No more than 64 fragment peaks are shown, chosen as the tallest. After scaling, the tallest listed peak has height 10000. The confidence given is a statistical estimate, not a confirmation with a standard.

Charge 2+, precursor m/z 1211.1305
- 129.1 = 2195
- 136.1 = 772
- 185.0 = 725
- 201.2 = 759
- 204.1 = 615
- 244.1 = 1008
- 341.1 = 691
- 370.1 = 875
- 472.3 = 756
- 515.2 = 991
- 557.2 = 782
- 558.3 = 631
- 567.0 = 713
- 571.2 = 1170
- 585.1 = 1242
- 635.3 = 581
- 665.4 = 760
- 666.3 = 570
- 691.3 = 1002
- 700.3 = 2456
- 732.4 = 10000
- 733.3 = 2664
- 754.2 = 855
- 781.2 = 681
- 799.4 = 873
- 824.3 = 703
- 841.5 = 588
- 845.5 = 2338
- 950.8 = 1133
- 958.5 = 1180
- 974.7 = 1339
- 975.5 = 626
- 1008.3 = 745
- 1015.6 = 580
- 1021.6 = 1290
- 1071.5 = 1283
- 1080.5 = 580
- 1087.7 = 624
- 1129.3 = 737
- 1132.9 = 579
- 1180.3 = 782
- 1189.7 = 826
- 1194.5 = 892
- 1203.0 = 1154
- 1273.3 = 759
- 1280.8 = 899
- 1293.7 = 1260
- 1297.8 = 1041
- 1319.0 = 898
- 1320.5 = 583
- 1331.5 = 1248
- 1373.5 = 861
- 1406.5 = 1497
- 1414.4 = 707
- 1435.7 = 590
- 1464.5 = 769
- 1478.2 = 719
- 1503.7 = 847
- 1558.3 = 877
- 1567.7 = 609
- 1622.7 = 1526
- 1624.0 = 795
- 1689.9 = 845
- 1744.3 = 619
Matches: {"DLKDLDVSEYDAVIIPGGFGVAK": "99%"}
Modified residues: none; Molecular formula: C110H173N25O36; Share of listed intensity explained: 48%; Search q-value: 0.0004; Source protein: DJ-1/PfpI domain-containing protein (XELAEV_18038698mg, A0A974C6H4); Position in protein: 78-100; Order not shown by the fragments: D1-D4, S8-E9, Y10-D11, A12-V13, G17-K23
What each peak is:
635.3	y7
732.4	y8
845.5	y9
958.5	y10
1406.5	y14
1622.7	y16
472.3	b4
585.1	b5
700.3	b6
799.4	b7
1015.6	b9
1293.7	b11
1689.9	b15
129.1	y1-H2O
781.2	b7-H2O
557.2	a5
1435.7	a13
1203.0	p-NH3^2
136.1	immonium Y
733.3	y8 iso1

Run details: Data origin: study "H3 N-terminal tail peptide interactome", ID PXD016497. The sample was prepared from Xenopus laevis. Conditions of this sample: material: egg extract; extract: biotinylated H3.3 N-terminal tail peptide pull-down, streptavidin beads. enzyme=trypsin. Fragmentation: HCD; instrument: Orbitrap Fusion. The fragment scans are low resolution (about ±0.5 m/z).